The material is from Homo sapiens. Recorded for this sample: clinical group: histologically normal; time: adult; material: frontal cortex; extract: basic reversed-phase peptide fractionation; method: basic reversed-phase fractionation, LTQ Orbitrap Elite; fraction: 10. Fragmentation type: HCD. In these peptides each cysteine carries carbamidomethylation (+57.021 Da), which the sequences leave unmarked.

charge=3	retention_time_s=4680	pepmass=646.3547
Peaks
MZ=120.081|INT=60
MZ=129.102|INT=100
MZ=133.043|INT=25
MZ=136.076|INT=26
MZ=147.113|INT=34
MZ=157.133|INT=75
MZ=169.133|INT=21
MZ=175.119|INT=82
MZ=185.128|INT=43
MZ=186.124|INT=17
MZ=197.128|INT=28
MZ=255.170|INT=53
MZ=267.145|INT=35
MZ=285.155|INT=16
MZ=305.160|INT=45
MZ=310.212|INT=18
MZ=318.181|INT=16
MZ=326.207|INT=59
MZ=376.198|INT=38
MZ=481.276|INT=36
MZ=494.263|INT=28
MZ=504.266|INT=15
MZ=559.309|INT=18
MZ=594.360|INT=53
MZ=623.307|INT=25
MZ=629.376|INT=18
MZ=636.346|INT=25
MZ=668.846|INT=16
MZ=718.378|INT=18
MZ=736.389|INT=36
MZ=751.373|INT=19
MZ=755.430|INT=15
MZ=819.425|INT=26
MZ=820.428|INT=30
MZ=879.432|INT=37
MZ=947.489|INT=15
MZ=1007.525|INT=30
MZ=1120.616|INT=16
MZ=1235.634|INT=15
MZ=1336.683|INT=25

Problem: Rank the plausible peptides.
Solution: ALLGFVTDLKQDYQAVR, near certain, 99%

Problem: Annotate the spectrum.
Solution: 120.08 = Imm-F | 136.08 = Imm-Y | 157.13 = a2 | 175.12 = y1 | 185.13 = b2 | 318.18 = int. LGF | 504.27 = y8++ | 636.35 = y5 | 668.85 = y11++ | 718.38 = y12++ | 751.37 = y6 | 820.43 = y14++ | 879.43 = y7 | 1007.53 = y8 | 1120.62 = y9 | 1235.63 = y10 | 1336.68 = y11

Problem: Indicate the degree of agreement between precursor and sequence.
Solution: Taking 646.3545 as the calculated m/z, the error equals +0.2 ppm.